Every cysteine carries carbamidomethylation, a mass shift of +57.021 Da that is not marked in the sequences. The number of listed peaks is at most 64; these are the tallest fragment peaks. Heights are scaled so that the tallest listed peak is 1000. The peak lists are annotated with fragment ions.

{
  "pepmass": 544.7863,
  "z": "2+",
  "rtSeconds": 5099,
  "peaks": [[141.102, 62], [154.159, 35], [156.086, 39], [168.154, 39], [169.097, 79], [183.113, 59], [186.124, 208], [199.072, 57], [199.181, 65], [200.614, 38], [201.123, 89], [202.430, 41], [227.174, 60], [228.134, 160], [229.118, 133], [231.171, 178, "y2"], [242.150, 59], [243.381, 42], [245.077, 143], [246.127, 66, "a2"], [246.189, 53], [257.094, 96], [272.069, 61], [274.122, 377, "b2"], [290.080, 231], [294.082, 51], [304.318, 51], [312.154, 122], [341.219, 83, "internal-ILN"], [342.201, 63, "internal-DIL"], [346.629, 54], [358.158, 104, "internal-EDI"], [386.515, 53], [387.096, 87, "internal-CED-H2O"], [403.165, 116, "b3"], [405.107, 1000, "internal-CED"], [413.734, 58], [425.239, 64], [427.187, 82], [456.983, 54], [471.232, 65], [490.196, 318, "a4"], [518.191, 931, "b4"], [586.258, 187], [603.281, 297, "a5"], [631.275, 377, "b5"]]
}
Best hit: ICEDILNVL
Estimated confidence: near certain
Calculated mass: 1087.5583 Da | Error: -0.3 ppm | Bond coverage: 5 of 8 | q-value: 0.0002 | Protein's organism: Madurella mycetomatis | Observed mass: 1087.558 Da | Order not shown by the fragments: I1-C2, L6-N7, V8-L9

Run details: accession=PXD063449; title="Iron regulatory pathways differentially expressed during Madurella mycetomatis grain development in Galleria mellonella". The biological material was derived from Madurella mycetomatis. Sample details: strain: MM55; material: mycelia; treatment: iron limitation; time: 7 days; medium: iron-deplete yeast nitrogen base with glucose and glutamine, pH 6.5; extract: SDS lysate, FASP tryptic digest. The digesting enzyme was trypsin. Acquisition details: instrument Q Exactive, fragmentation HCD.